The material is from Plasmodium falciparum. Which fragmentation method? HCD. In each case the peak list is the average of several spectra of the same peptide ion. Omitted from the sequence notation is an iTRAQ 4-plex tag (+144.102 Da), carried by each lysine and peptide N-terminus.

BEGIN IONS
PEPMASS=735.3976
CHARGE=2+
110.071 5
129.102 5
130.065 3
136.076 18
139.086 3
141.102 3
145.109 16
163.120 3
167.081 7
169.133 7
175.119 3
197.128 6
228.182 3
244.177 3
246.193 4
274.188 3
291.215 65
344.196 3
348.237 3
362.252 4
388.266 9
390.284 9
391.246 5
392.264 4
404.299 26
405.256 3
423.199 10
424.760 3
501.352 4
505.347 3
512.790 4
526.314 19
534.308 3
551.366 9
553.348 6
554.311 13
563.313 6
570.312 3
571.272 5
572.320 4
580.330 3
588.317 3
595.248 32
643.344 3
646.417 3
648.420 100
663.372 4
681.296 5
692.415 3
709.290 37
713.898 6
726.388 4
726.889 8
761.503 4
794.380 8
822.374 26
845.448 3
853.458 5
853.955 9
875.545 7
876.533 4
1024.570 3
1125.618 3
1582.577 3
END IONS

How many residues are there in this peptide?
Number of residues: 10.

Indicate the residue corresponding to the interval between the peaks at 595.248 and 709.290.
Gap: 114.042 | Match: asparagine (N) | Residue mass: 114.043

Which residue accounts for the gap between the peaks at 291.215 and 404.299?
That is a gap of 113.084, so it matches leucine or isoleucine (L/I) (residue mass 113.084).

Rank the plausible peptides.
YDGDNIPFIK
How sure: 0.99
Alternatives: -

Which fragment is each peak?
{"y1": 291.215, "y2": 404.299, "y3": 551.366, "y4": 648.420, "y5": 761.503, "y6": 875.545, "b2": 423.199, "b4": 595.248, "b5": 709.290, "b6": 822.374, "y1-NH3": 274.188, "a5": 681.296, "a6": 794.380, "p-H2O^2": 726.388, "p-NH3^2": 726.889, "Imm-Y": 136.076, "whole tag": 145.109, "y6+i": 876.533}

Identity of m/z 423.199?
The identity of the m/z 423.199 peak is b2: the first 2 residues (YD), charge 1+.

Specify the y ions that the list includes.
y1, y2, y3, y4, y5 and y6.